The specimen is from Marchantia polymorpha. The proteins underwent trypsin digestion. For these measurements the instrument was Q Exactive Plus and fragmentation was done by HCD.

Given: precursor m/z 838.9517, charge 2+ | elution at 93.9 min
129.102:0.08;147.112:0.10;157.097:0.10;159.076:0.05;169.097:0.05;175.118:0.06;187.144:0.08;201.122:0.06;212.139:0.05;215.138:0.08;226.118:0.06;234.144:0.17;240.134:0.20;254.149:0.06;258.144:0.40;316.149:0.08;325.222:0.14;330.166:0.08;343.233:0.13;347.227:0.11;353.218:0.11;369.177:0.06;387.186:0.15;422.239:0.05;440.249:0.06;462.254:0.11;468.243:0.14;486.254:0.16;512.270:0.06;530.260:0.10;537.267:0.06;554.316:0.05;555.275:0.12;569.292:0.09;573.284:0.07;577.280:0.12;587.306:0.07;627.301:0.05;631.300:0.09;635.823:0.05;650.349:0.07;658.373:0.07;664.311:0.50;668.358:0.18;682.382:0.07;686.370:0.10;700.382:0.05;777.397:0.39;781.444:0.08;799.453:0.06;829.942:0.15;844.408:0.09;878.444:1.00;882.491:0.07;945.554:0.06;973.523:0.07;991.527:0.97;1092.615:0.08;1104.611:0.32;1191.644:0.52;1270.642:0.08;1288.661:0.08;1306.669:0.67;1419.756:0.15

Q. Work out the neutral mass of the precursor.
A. Using (m/z − 1.00728) × 2, the mass is 1675.889 Da.

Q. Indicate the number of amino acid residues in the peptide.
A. 16 amino acid residues.

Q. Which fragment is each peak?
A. 129.102 a(2), 147.112 y(1), 157.097 b(2), 159.076 int. GT, 187.144 int. TL-CO, 201.122 int. SL, 215.138 int. TL, 234.144 y(2), 240.134 b(3)-H2O, 258.144 b(3), 316.149 int. LDS, 330.166 int. TLD, 347.227 y(3), 353.218 b(4)-H2O, 387.186 int. GTLD, 462.254 y(4), 468.243 b(5)-H2O, 486.254 b(5), 555.275 b(6)-H2O, 573.284 b(6), 577.280 y(5), 658.373 a(7), 664.311 y(6), 668.358 b(7)-H2O, 686.370 b(7), 777.397 y(7), 781.444 b(8)-H2O, 799.453 b(8), 829.942 prec-H2O^2, 878.444 y(8), 882.491 b(9)-H2O, 973.523 y(9)-H2O, 991.527 y(9), 1104.611 y(10), 1191.644 y(11), 1288.661 y(12)-H2O, 1306.669 y(12), 1419.756 y(13)

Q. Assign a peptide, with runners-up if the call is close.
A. VGTLDSLLTLSDDLSK
Conf.: 99%
Alternative assignments: none

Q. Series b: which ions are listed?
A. b2, b3, b5, b6, b7 and b8.

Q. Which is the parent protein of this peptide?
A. V-type proton ATPase subunit C (AXG93_523s1180, A0A176VX99), residues 46 to 61; it is shared, with other genes numbering 1.

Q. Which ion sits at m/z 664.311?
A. m/z 664.311 is labelled y(6), which refers to the last 6 residues (SDDLSK), charge 1+.

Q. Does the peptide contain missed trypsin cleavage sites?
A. No site was missed.